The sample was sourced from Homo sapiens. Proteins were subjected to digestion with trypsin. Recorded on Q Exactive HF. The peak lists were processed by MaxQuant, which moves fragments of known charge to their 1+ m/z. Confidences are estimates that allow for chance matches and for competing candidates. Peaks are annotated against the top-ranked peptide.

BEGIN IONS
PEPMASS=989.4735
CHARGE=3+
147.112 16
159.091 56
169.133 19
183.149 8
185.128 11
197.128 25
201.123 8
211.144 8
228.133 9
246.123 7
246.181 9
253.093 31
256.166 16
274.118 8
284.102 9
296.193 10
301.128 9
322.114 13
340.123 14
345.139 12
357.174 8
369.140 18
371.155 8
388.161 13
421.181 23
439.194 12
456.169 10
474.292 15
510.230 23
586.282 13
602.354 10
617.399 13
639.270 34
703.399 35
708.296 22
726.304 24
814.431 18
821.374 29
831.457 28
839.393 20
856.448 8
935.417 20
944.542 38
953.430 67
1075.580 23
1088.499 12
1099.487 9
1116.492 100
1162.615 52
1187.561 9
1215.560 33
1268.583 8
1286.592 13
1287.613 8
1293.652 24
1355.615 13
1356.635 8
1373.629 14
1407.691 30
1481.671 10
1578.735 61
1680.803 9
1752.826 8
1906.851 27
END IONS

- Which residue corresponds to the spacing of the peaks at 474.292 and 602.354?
  The residue mass of glutamine (Q) is 128.059, which matches the gap of 128.062.

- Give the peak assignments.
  {"y1": 147.112, "y2": 246.181, "y4": 474.292, "y5": 602.354, "y6": 703.399, "y7": 831.457, "y8": 944.542, "y9": 1075.580, "y10": 1162.615, "y11": 1293.652, "y12": 1407.691, "y14": 1680.803, "b2": 253.093, "b3": 340.123, "b4": 439.194, "b5": 510.230, "b6": 639.270, "b7": 726.304, "b8": 839.393, "b9": 953.430, "b10": 1116.492, "b11": 1215.560, "b12": 1286.592, "b13": 1373.629, "y7-17": 814.431, "b3-18": 322.114, "b4-18": 421.181, "b7-18": 708.296, "b8-18": 821.374, "b9-18": 935.417, "b12-18": 1268.583, "b13-18": 1355.615, "a10": 1088.499, "a11": 1187.561, "SL internal": 201.123, "LN internal": 228.133, "SW-28 internal": 246.123, "SW internal": 274.118, "WN internal": 301.128, "TQD internal": 345.139, "QDL internal": 357.174, "SWN internal": 388.161, "imm(W)": 159.091}

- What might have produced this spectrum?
  DHSVAESLNYVASWNMSMLQTQDLVK
Chance of being right: 99%

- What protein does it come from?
  Delta(3,5)-Delta(2,4)-dienoyl-CoA isomerase, mitochondrial (ECH1, Q13011), residues 284 to 309.

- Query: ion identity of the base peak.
  That peak, m/z 1116.492, is b10: the first 10 residues (DHSVAESLNY), charge 1+.